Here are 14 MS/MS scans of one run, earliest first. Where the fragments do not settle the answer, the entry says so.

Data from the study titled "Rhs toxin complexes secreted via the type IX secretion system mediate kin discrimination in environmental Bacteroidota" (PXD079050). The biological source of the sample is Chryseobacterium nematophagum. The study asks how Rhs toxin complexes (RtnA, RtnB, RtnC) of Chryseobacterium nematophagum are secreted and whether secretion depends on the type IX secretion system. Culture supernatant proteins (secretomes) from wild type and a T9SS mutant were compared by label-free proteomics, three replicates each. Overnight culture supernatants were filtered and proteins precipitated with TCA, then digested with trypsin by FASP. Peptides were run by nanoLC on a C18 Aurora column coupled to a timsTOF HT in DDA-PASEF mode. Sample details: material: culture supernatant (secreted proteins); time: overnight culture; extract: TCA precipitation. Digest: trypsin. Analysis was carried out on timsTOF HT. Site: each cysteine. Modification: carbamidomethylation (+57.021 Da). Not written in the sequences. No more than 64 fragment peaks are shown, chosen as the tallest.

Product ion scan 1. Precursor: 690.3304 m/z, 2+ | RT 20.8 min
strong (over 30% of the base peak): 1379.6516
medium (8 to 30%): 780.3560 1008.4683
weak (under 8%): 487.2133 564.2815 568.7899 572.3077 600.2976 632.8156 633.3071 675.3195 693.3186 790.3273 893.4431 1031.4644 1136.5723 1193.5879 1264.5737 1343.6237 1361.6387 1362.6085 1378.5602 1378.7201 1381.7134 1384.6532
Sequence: DAGKDISESGAMAK
ID confidence: 99%
Precursor mass error: +4.6 ppm
Intensity explained: 88%
Precursor neutral mass: 1378.646 Da
Order not shown by the fragments: S9-A11, M12-K14
Assignments: 564.2815 = y6; 693.3186 = y7; 780.3560 = y8; 893.4431 = y9; 1008.4683 = y10; 1136.5723 = y11; 568.7899 = y11^2+; 1193.5879 = y12; 632.8156 = y13^2+; 487.2133 = b5; 600.2976 = b6; 1031.4644 = b11; 675.3195 = y7-H2O; 572.3077 = a6; 1379.6516 = prec

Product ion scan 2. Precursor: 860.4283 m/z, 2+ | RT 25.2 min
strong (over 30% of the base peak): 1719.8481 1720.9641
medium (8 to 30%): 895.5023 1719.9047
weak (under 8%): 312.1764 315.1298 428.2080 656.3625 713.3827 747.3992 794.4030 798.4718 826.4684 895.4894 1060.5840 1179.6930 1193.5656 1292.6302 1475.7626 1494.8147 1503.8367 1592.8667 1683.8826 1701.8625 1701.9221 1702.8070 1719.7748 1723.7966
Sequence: DQAIVEHFNNNYKK
ID confidence: 60%
Precursor neutral mass: 1718.842 Da
Assignments: 1193.5656 = y9; 1292.6302 = y10; 315.1298 = b3; 428.2080 = b4; 794.4030 = y13-NH3^2+; 1719.8481 = prec
Likely co-fragmented peptide: KVGEELGIPHHLVHR (2+, m/z 860.99): 312.1764 = y2; 656.3625 = b6; 713.3827 = b7; 826.4684 = b8; 895.5023 = y7; 1060.5840 = b10; 1592.8667 = y14

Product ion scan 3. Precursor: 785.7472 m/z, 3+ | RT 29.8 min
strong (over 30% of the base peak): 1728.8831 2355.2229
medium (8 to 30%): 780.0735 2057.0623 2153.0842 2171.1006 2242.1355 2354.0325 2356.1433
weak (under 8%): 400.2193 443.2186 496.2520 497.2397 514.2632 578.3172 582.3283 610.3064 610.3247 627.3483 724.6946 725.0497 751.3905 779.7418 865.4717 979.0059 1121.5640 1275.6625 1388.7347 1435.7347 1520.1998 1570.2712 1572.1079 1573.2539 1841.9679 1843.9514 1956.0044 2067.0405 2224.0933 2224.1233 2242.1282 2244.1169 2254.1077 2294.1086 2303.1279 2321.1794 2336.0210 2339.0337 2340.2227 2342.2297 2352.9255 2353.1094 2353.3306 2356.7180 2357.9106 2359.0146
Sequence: IANTNLPQDISERPIDESSKK
ID confidence: 90%
Precursor mass error: +5.1 ppm
Intensity explained: 73%
Precursor neutral mass: 2354.220 Da
Order not shown by the fragments: P7-D9, S11-D16, E17-K21
Assignments: 578.3172 = y5; 1275.6625 = y11; 1388.7347 = y12; 1728.8831 = y15; 1841.9679 = y16; 1956.0044 = y17; 2057.0623 = y18; 2171.1006 = y19; 2242.1282 = y20; 1121.5640 = y20^2+; 400.2193 = b4; 514.2632 = b5; 627.3483 = b6; 2153.0842 = y19-H2O; 2224.1233 = y20-H2O; 496.2520 = b5-H2O; 497.2397 = b5-NH3; 610.3247 = b6-NH3; 1435.7347 = b13-NH3; 779.7418 = prec-H2O^3+; 780.0735 = prec-NH3^3+; 2355.2229 = prec

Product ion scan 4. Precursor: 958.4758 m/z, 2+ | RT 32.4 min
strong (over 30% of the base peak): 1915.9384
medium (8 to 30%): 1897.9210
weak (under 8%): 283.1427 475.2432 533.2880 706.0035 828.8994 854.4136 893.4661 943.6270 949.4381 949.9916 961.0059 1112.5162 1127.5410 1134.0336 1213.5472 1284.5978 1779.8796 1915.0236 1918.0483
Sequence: HPNALVATYINCNAETK
ID confidence: 90%
Precursor mass error: +5.9 ppm
Intensity explained: 67%
Precursor neutral mass: 1914.937 Da
Order not shown by the fragments: H1-L5, I10-K17
Assignments: 949.4381 = y8; 1112.5162 = y9; 1213.5472 = y10; 1284.5978 = y11; 533.2880 = b5; 475.2432 = b9-H2O^2+; 1915.9384 = prec

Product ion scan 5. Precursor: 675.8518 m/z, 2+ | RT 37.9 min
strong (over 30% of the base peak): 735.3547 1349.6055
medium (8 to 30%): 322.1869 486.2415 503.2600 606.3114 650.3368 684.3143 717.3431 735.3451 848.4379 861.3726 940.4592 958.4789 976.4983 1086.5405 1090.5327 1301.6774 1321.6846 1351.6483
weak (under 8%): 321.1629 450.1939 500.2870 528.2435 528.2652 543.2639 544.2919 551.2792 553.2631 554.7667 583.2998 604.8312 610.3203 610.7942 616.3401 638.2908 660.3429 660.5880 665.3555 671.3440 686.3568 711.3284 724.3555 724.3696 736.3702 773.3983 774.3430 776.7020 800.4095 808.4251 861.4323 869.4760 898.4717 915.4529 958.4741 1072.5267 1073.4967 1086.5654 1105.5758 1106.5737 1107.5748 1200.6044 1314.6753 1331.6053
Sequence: LFNQIESEVSGK
ID confidence: 90%
Precursor mass error: +4.7 ppm
Intensity explained: 31%
Precursor neutral mass: 1349.689 Da
Order not shown by the fragments: L1-F2, S7-K12
Assignments: 606.3114 = y6; 735.3547 = y7; 848.4379 = y8; 976.4983 = y9; 1090.5327 = y10; 503.2600 = b4; 616.3401 = b5; 717.3431 = y7-H2O; 958.4789 = y9-H2O; 1072.5267 = y10-H2O; 610.7942 = y11-NH3^2+; 486.2415 = b4-NH3

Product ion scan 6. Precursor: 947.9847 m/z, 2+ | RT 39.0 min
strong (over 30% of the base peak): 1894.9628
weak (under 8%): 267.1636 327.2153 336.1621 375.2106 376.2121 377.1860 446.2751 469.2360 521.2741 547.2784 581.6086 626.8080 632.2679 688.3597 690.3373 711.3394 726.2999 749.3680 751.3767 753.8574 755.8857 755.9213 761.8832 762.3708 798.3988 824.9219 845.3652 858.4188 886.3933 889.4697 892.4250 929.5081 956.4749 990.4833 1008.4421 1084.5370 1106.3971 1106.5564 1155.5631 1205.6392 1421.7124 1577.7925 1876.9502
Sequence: FVAGVTDVSKEMGGIQEK
ID confidence: 90%
Precursor mass error: +2.2 ppm
Intensity explained: 72%
Precursor neutral mass: 1893.955 Da
Order not shown by the fragments: F1-V2, T6-D7, S9-E11, M12-K18
Assignments: 762.3708 = y7; 1106.5564 = y10; 1205.6392 = y11; 1421.7124 = y13; 711.3394 = y13^2+; 1577.7925 = y15; 824.9219 = y16^2+; 375.2106 = b4; 690.3373 = b7; 858.4188 = b9-H2O; 1894.9628 = prec

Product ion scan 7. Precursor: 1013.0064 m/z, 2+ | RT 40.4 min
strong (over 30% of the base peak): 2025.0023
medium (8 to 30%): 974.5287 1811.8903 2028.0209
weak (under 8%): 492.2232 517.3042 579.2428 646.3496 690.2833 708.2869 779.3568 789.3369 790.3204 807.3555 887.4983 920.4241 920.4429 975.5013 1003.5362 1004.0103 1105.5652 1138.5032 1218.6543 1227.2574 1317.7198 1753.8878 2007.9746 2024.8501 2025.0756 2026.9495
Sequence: NVYDSEVLMSQLEANGKK
ID confidence: 99%
Precursor mass error: +4.8 ppm
Intensity explained: 81%
Precursor neutral mass: 2023.998 Da
Order not shown by the fragments: N1-V2, Y3-S5, Q11-L12, A14-K18
Assignments: 517.3042 = y5; 646.3496 = y6; 887.4983 = y8; 974.5287 = y9; 1105.5652 = y10; 1218.6543 = y11; 1317.7198 = y12; 1811.8903 = y16; 579.2428 = b5; 708.2869 = b6; 807.3555 = b7; 920.4429 = b8; 1138.5032 = b10; 690.2833 = b6-H2O; 789.3369 = b7-H2O; 790.3204 = b7-NH3; 779.3568 = a7; 1004.0103 = prec-H2O^2+; 2025.0023 = prec

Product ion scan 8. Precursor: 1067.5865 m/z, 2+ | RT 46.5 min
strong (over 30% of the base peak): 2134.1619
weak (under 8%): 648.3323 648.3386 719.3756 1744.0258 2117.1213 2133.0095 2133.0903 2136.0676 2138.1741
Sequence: FEDKKAPVTVANFIGLAEGK
ID confidence: 60%
Precursor neutral mass: 2133.158 Da
Assignments: 648.3323 = b5; 719.3756 = b6; 2134.1619 = prec

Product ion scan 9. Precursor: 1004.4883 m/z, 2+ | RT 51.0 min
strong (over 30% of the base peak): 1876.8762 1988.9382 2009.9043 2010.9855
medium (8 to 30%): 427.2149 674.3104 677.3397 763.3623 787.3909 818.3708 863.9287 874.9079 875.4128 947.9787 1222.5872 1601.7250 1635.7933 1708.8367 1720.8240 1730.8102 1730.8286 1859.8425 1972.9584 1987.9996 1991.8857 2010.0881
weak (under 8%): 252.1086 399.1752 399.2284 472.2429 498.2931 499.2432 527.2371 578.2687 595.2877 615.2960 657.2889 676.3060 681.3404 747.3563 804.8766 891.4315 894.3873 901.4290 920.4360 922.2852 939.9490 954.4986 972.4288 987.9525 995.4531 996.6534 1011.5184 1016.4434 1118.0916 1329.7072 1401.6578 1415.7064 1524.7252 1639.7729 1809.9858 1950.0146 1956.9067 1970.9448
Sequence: NHFQFLNDRDNFSIQL
ID confidence: 99%
Precursor mass error: +1.1 ppm
Intensity explained: 25%
Precursor neutral mass: 2006.962 Da
Order not shown by the fragments: N1-H2, R9-S13
Assignments: 252.1086 = b2; 399.1752 = b3; 527.2371 = b4; 674.3104 = b5; 787.3909 = b6; 901.4290 = b7; 1016.4434 = b8; 818.3708 = b13^2+; 874.9079 = b14^2+; 1876.8762 = b15; 657.2889 = b5-NH3; 578.2687 = b9-NH3^2+; 1730.8102 = b14-H2O; 1859.8425 = b15-NH3; 499.2432 = a4; 875.4128 = b14^2+ isotope

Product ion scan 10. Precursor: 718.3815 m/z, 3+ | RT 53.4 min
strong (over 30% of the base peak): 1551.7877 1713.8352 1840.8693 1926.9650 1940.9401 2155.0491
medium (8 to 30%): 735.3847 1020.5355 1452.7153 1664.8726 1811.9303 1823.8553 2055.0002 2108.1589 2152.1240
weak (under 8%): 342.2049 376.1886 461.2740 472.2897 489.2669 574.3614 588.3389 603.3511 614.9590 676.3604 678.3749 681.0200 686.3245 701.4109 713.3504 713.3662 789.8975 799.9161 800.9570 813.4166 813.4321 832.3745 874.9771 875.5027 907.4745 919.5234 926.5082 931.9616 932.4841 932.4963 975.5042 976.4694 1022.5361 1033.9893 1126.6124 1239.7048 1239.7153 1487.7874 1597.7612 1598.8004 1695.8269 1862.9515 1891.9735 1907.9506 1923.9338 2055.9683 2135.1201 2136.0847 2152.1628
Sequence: ILDFLVENTRM[Oxidation]PFTEIAK
ID confidence: 90%
Precursor mass error: -0.5 ppm
Intensity explained: 40%
Precursor neutral mass: 2152.123 Da
Order not shown by the fragments: E7-K18
Assignments: 1452.7153 = y12; 1551.7877 = y13; 1664.8726 = y14; 1811.9303 = y15; 1926.9650 = y16; 1020.5355 = y17^2+; 342.2049 = b3; 489.2669 = b4; 701.4109 = b6; 1487.7874 = y13-CH4SO; 926.5082 = b8-H2O; 461.2740 = a4; 376.1886 = internal LDF

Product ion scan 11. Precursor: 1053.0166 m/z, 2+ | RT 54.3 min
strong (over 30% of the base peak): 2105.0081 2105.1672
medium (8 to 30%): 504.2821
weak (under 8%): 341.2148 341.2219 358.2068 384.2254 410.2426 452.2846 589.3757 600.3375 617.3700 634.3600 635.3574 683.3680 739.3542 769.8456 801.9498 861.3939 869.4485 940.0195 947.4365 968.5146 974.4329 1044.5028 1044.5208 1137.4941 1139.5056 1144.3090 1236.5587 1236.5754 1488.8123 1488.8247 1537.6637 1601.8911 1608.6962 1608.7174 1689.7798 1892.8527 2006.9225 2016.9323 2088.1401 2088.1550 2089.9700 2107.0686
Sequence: VLNGLADWVYEEEFGHAR
ID confidence: 90%
Precursor mass error: +8.2 ppm
Intensity explained: 28%
Precursor neutral mass: 2104.019 Da
Order not shown by the fragments: V1-L2, N3-G4, E11-R18
Assignments: 974.4329 = y8; 1137.4941 = y9; 1236.5587 = y10; 1537.6637 = y12; 1608.7174 = y13; 861.3939 = y14^2+; 1892.8527 = y16; 384.2254 = b4; 683.3680 = b7; 869.4485 = b8; 968.5146 = b9; 1044.5028 = prec-NH3^2+; 2105.0081 = prec

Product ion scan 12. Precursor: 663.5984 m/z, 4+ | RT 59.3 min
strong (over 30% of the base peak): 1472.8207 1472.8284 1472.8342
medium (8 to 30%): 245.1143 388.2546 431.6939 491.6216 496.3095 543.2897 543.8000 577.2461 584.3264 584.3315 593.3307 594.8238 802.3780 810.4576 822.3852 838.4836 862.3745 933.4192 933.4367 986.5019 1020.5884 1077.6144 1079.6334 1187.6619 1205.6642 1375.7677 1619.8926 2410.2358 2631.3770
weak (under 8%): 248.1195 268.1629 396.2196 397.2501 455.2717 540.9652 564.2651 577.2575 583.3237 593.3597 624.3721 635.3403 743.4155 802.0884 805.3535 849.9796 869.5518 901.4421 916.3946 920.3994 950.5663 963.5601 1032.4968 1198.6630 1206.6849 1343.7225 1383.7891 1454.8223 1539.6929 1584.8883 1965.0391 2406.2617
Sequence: MMSQVLDGAVFPGIQGGPLEHVIAGK
ID confidence: 99%
Precursor mass error: +1.3 ppm
Intensity explained: 43%
Precursor neutral mass: 2650.364 Da
Order not shown by the fragments: M1-V5, L6-D7, G13-I14, P18-E20, H21-V22, I23-K26
Assignments: 388.2546 = y4; 624.3721 = y6; 963.5601 = y9; 1020.5884 = y10; 1077.6144 = y11; 1205.6642 = y12; 1375.7677 = y14; 1472.8207 = y15; 491.6216 = y15^3+; 1619.8926 = y16; 810.4576 = y16^2+; 577.2461 = b5; 805.3535 = b7; 862.3745 = b8; 933.4192 = b9; 1032.4968 = b10; 1187.6619 = y12-H2O; 594.8238 = y12-NH3^2+; 1454.8223 = y15-H2O; 916.3946 = b9-NH3; 268.1629 = internal PGI

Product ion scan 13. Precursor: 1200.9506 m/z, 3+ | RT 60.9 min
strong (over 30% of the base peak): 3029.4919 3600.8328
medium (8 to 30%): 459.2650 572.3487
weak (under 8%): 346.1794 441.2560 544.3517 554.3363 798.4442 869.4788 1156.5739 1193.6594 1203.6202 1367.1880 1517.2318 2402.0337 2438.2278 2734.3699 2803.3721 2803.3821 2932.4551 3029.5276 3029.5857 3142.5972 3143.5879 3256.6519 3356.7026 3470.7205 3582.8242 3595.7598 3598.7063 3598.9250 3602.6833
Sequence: MITIIPEAPENVAAFNATGDVTKEDFENLVVPR
ID confidence: 60%
Precursor neutral mass: 3599.830 Da
Assignments: 2803.3821 = y26; 2932.4551 = y27; 3029.4919 = y28; 3142.5972 = y29; 3356.7026 = y31; 346.1794 = b3; 459.2650 = b4; 572.3487 = b5; 798.4442 = b7; 869.4788 = b8; 441.2560 = b4-H2O; 554.3363 = b5-H2O; 544.3517 = a5; 3600.8328 = prec

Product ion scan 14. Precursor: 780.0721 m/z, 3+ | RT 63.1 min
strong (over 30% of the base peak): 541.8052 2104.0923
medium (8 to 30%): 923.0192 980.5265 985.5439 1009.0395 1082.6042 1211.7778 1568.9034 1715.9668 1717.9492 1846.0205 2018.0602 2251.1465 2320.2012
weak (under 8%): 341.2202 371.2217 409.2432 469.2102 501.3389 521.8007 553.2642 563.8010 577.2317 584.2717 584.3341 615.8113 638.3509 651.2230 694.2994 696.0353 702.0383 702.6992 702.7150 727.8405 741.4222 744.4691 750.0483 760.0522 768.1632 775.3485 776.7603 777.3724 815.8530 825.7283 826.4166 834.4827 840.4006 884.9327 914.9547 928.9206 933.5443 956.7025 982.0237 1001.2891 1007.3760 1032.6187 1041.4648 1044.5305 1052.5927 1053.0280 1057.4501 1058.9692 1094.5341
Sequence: SFSGDEFDNQNLIKELLQLK
ID confidence: 90%
Precursor mass error: +3.9 ppm
Intensity explained: 41%
Precursor neutral mass: 2337.194 Da
Order not shown by the fragments: D8-Q10, N11-L16, L17-K20
Assignments: 501.3389 = y4; 1211.7778 = y10; 1568.9034 = y13; 1715.9668 = y14; 923.0192 = y15^2+; 980.5265 = y16^2+; 1009.0395 = y17^2+; 2104.0923 = y18; 702.0383 = y18^3+; 2251.1465 = y19; 371.2217 = y3-NH3; 341.2202 = internal NLI